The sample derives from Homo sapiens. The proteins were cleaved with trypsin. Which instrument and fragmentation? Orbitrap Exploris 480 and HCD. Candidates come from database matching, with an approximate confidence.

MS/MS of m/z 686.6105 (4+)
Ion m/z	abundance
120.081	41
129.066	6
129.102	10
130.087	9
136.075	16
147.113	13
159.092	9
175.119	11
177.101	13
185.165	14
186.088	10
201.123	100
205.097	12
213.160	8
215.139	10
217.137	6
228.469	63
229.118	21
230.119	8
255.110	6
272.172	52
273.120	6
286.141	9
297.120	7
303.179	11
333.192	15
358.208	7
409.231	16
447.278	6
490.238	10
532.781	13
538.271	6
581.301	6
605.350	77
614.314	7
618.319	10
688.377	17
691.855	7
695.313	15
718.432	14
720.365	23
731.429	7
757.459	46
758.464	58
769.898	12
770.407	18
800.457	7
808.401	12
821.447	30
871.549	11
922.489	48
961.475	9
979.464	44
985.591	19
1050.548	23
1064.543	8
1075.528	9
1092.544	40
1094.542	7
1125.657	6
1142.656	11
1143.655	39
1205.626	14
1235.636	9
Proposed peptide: ELWHEINGLLVGFGQQTCLPVHPR
Assignment confidence: 0.99
Runners-up: none
Mods: none
Formula: C125H191N35O33S
Calculated mass: 2742.4064 Da
Precursor error: +2.4 ppm
Share of listed intensity explained: 51%
Bond coverage: 16 of 23
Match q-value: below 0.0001
Precursor neutral mass: 2742.413 Da
Order not fixed by the main ion series: E1-E5, N7-G8, G14-Q15, P20-V21
Ion assignments: 605.350 y5 | 272.172 y2 | 922.489 y8 | 979.464 b8 | 120.081 imm F | 1092.544 b9 | 821.447 y7 | 720.365 y13(2+) | 1050.548 y9 | 409.231 y3 | 695.313 b5 | 185.165 int. LV-28 | 718.432 y6 | 1205.626 b10 | 177.101 int. GF-28 | 769.898 y14(2+) | 808.401 b6 | 205.097 int. GF | 175.119 y1 | 303.179 y5(2+) | 490.238 b8(2+) | 618.319 y11(2+) | 186.088 int. GQ | 215.139 a2 | 1075.528 b9-17 | 159.092 imm W | 1235.636 y11 | 213.160 int. LV | 691.855 y12(2+) | 538.271 b9-17(2+) | 581.301 y10-17(2+)
Probable second peptide in the scan: DIGTNLPTLLWK (2+, m/z 685.89): 147.113 y1 | 229.118 b2 | 286.141 b3 | 333.192 y2 | 614.314 b6 | 757.459 y6 | 1142.656 y10